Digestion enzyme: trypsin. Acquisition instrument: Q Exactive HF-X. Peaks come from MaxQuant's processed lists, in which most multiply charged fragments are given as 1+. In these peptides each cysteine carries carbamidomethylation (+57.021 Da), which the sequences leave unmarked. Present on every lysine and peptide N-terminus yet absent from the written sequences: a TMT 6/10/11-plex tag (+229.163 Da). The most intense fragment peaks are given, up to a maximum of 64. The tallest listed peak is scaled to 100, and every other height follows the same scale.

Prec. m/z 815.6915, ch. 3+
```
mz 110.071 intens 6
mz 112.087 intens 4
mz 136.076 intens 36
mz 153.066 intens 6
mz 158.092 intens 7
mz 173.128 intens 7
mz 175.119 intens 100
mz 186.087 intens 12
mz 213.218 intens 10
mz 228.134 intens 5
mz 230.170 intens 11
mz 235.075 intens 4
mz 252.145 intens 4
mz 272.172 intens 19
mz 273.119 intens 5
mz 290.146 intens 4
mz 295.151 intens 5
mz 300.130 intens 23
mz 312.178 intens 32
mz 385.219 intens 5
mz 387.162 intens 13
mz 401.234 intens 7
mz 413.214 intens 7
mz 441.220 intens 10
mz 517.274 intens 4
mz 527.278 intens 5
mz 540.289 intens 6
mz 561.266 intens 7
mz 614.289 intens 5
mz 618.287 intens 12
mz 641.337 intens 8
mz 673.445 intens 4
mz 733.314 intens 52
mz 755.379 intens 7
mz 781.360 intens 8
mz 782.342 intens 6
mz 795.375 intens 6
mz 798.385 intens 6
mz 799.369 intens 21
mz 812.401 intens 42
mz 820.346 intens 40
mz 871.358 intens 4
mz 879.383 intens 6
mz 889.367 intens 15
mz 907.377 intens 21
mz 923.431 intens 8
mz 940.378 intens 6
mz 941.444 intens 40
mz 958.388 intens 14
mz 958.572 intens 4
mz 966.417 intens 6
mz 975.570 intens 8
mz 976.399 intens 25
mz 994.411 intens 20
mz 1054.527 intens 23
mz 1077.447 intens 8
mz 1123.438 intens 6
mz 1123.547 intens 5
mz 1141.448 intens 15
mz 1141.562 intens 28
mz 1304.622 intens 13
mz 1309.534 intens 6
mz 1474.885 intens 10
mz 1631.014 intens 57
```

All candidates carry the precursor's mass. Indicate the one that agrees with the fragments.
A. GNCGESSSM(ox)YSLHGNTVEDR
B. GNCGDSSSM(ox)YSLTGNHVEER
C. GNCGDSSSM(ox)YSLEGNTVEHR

Answer: C, GNCGDSSSM(ox)YSLEGNTVEHR.

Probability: 99%
Fragment annotation: 110.071 = Imm-H | 112.087 = Imm-R-NH3 | 136.076 = Imm-Y | 158.092 = y1-NH3 | 175.119 = y1 | 230.170 = tag ion | 235.075 = int SM(ox) | 273.119 = int GNT | 295.151 = y2-NH3 | 312.178 = y2 | 401.234 = b2 | 441.220 = y3 | 540.289 = y4 | 561.266 = b3 | 618.287 = b4 | 641.337 = y5 | 733.314 = b5 | 755.379 = y6 | 795.375 = y7-NH3 | 812.401 = y7 | 820.346 = b6 | 879.383 = a7 | 889.367 = b7-H2O | 907.377 = b7 | 923.431 = y8-H2O | 941.444 = y8 | 966.417 = a8 | 976.399 = b8-H2O | 994.411 = b8 | 1054.527 = y9 | 1077.447 = b9-CH4SO | 1123.438 = b9-H2O | 1123.547 = y10-H2O | 1141.448 = b9 | 1141.562 = y10 | 1304.622 = y11